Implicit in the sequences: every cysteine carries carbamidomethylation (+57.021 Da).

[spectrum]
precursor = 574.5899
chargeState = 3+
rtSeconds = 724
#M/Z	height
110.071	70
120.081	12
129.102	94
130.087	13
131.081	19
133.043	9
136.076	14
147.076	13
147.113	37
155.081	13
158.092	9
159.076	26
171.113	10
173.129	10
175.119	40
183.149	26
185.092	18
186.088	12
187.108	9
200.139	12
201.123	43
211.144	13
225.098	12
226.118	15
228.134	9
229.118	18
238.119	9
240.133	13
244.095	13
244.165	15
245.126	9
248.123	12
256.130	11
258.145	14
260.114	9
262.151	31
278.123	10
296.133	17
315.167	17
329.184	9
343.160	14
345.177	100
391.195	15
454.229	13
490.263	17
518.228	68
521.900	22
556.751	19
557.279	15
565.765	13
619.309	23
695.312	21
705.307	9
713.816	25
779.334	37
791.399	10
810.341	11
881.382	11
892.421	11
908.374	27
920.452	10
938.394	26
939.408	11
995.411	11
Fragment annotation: 175.119 y1+, 262.151 y2+, 391.195 y3+, 490.263 y4+, 619.309 y5+, 779.334 y6+, 908.374 y7+, 713.816 y11++, 521.900 y12+++, 159.076 b2+, 296.133 b3+, 158.092 y1-NH3+, 245.126 y2-NH3+, 705.307 y11-NH3++, 278.123 b3-H2O+, 131.081 a2+, 110.071 immonium H, 120.081 immonium F, 133.043 immonium C(cam)
Suggested sequence: ASHFENKECEVESR (0.99)
Chemical formula: C70H108N22O27S
Calculated monoisotopic mass: 1720.7475 Da
Matched intensity: 33%
Cleavages seen: 9 of 13
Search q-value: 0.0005
Neutral mass: 1720.748 Da

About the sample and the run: Sample details: organism: human gut metagenome; material: feces (ex vivo cultured gut microbiota). The proteins underwent trypsin digestion. Instrument: Orbitrap Exploris 480 (fragmentation by HCD).